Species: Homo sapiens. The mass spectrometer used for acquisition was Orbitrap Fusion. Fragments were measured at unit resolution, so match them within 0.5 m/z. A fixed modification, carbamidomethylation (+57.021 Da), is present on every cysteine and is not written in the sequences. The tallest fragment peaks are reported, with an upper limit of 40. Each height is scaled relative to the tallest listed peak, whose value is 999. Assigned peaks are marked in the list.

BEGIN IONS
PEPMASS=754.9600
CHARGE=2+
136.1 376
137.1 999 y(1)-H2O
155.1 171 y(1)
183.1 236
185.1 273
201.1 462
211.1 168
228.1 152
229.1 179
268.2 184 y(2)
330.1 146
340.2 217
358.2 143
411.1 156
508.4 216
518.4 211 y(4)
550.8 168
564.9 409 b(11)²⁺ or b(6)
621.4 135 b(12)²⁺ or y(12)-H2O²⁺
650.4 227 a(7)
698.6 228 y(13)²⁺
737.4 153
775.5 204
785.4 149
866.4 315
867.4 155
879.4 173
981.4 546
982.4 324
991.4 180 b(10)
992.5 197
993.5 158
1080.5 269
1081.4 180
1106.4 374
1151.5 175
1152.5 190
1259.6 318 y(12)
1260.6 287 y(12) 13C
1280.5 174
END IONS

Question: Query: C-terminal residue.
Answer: Residue: lysine (K).

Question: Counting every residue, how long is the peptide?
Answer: A total of 14 residues.

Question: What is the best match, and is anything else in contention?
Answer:
* LK[Label:13C(6)15N(2)]GSGNLEAIHIIK[Label:13C(6)15N(2)]	confident

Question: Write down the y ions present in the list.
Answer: y1, y2, y4, y12 and y13.

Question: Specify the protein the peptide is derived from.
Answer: T-complex protein 1 subunit beta (CCT2, P78371), residues 190 to 203.